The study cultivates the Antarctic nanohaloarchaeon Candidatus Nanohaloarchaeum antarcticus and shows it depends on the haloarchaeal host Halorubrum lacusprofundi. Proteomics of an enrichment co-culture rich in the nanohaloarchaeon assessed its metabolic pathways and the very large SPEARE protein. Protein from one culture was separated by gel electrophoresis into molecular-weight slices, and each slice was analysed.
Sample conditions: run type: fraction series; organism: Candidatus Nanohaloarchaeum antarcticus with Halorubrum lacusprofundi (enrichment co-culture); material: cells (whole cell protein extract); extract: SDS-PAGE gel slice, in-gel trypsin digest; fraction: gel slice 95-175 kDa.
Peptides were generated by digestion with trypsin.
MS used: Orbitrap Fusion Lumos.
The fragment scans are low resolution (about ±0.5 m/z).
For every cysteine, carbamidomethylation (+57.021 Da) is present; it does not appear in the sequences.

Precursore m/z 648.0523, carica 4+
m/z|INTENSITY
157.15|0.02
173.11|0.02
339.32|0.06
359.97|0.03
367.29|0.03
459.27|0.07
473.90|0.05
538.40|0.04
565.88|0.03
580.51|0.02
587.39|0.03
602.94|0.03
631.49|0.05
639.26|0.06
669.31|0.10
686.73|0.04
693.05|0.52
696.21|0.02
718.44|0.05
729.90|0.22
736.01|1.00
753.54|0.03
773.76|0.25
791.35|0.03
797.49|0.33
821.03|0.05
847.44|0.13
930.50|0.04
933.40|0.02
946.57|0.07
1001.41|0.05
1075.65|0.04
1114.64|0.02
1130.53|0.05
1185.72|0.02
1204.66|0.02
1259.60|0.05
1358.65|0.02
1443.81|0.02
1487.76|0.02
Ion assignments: 459.27 -> y3 +HFR, 587.39 -> y4 +K, 718.44 -> y5 +M, 359.97 -> y5(2+), 847.44 -> y6 +E, 473.90 -> y7(2+) +V, 1075.65 -> y8 +E, 538.40 -> y8(2+), 1204.66 -> y9 +E, 602.94 -> y9(2+), 753.54 -> y12(2+) +DDA, 631.49 -> y15(3+) +RDD, 669.31 -> y16(3+) +L, 693.05 -> y17(3+) +A, 736.01 -> y18(3+) +E, 773.76 -> y19(3+) +I, 797.49 -> y20(3+) +A, 821.03 -> y21(3+) +A, 157.15 -> y1-H2O, 1487.76 -> y12-H2O, 729.90 -> y18-H2O(3+), 367.29 -> b4-H2O, 173.11 -> a2
Candidate: EAAIEALRDDDDAEEVEMKHFR
How sure: near certain
Modifications: none; Formula: C108H169N31O41S; Monoisotopic mass: 2588.1813 Da; Error: -0.5 ppm; Observed mass: 2588.180 Da